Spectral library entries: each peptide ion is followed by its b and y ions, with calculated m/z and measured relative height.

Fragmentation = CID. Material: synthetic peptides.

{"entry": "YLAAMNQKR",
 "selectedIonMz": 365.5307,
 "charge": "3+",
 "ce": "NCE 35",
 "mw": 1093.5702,
 "moz": [152.111,175.119,216.140,273.161,277.155,303.214,338.682,348.192,374.200,409.719,419.229,431.272,466.261,545.315,550.269,664.312,676.356,747.393,792.371,818.430],
 "intensity": [1,4,1,2,128,2,16,20,38,1000,1,4,103,5,1,1,1,1,1,1],
 "assignment": ["y2(2+)","y1","y3(2+)","y4(2+)","b2","y2","y5(2+)","b3","y6(2+)","y7(2+)","b4","y3","y8(2+)","y4","b5","b6","y5","y6","b7","y7"]}

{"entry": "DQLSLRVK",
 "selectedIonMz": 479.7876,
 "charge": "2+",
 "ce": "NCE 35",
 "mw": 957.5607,
 "moz": [147.113,244.093,246.181,301.703,357.177,357.201,358.245,402.282,406.735,422.274,444.209,515.366,557.293,602.398,713.394,715.482,812.462],
 "intensity": [26,655,40,6,174,174,115,109,7,1000,47,199,3,961,122,860,199],
 "assignment": ["y1","b2","y2","y5(2+)","b3","b6(2+)","y6(2+)","y3","b7(2+)","y7(2+)","b4","y4","b5","y5","b6","y6","b7"]}

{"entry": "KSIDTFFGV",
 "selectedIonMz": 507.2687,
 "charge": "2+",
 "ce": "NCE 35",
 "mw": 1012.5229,
 "moz": [175.108,216.134,322.176,329.218,346.684,420.219,444.245,448.729,469.245,545.293,570.292,685.319,692.361,798.403,839.430,885.435,896.451],
 "intensity": [318,12,395,101,2,22,183,191,234,241,126,129,545,29,1000,4,433],
 "assignment": ["y2","b2","y3","b3","b6(2+)","b7(2+)","b4","b8(2+)","y4","b5","y5","y6","b6","y7","b7","y8","b8"]}

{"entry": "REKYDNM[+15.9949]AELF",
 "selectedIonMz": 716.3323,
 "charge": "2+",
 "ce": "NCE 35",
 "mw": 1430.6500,
 "moz": [279.170,286.151,346.672,408.213,414.246,477.211,479.250,512.729,573.760,577.251,577.309,626.285,633.793,638.282,692.336,740.328,806.379,855.355,953.415,1018.419,1024.452,1146.514,1153.494,1275.556],
 "intensity": [67,75,3,5,59,24,11,39,7,561,561,26,1000,11,339,61,67,6,68,13,62,14,103,3],
 "assignment": ["y2","b2","b5(2+)","y3","b3","b7(2+)","y4","b8(2+)","y9(2+)","b9(2+)","b4","y5","b10(2+)","y10(2+)","b5","y6","b6","y7","b7","y8","b8","y9","b9","y10"]}

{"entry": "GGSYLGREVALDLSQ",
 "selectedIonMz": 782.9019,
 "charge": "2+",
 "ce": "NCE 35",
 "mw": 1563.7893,
 "moz": [234.108,346.180,347.193,365.146,460.235,462.219,478.230,535.251,544.291,552.296,575.304,600.833,609.809,646.341,666.351,682.364,691.352,709.867,725.880,745.409,754.391,820.395,874.452,919.463,990.500,1030.553,1087.574,1103.584,1200.658,1218.611,1331.695,1363.722,1418.727,1507.775],
 "intensity": [99,4,79,7,32,268,27,48,9,43,187,28,218,354,197,21,63,345,21,56,53,56,18,444,334,108,112,1000,54,301,448,1,348,1],
 "assignment": ["y2","b7(2+)","y3","b4","b9(2+)","y4","b5","b6","y10(2+)","b11(2+)","y5","y11(2+)","b12(2+)","y6","b13(2+)","y12(2+)","b7","b14(2+)","y13(2+)","y7","y14(2+)","b8","y8","b9","b10","y9","y10","b11","y11","b12","b13","y12","b14","y14"]}

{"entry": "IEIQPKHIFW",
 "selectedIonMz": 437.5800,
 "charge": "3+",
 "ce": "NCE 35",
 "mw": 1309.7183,
 "moz": [205.097,243.134,352.166,355.216,356.218,423.745,465.250,478.261,480.287,484.277,534.803,553.821,581.329,599.324,602.309,709.424,730.404,827.456,846.483,955.515,959.567],
 "intensity": [510,433,193,15,53,72,8,26,317,86,956,1000,25,949,12,8,3,198,56,3,10],
 "assignment": ["y1","b2","y2","b6(2+)","b3","b7(2+)","y3","y7(2+)","b8(2+)","b4","y8(2+)","b9(2+)","b5","y9(2+)","y4","b6","y5","y6","b7","y7","b8"]}

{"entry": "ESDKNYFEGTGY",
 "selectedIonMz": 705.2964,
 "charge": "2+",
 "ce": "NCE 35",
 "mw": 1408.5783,
 "moz": [217.082,239.103,332.109,340.150,369.159,397.172,460.204,507.214,526.214,535.725,574.247,586.249,597.259,614.759,640.775,673.283,737.310,836.346,884.378,950.389,1013.421,1070.443,1078.484,1171.490,1193.511,1228.512,1280.543],
 "intensity": [12,522,22,189,2,517,58,48,811,61,135,386,440,312,18,1000,437,164,643,153,904,210,58,462,137,114,4],
 "assignment": ["b2","y2","b3","y3","b6(2+)","y4","b4","b8(2+)","y5","b9(2+)","b5","b10(2+)","y10(2+)","b11(2+)","y11(2+)","y6","b6","y7","b7","y8","b8","b9","y9","b10","y10","b11","y11"]}

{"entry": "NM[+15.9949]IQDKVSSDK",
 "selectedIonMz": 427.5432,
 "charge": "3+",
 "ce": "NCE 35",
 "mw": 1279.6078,
 "moz": [147.113,175.090,218.606,262.086,262.140,268.140,332.187,349.172,373.679,375.170,389.701,436.204,453.730,466.729,503.228,510.245,510.272,535.272,567.758,583.790,618.255,663.367,746.350,778.394,845.419,906.453,932.451],
 "intensity": [29,2,42,256,256,40,71,65,32,57,196,386,362,17,23,1000,1000,98,74,244,25,7,33,19,15,1,3],
 "assignment": ["y1","y3(2+)","y4(2+)","b2","y2","y5(2+)","y6(2+)","y3","b6(2+)","b3","y7(2+)","y4","y8(2+)","b8(2+)","b4","b9(2+)","y9(2+)","y5","b10(2+)","y10(2+)","b5","y6","b6","y7","b7","y8","b8"]}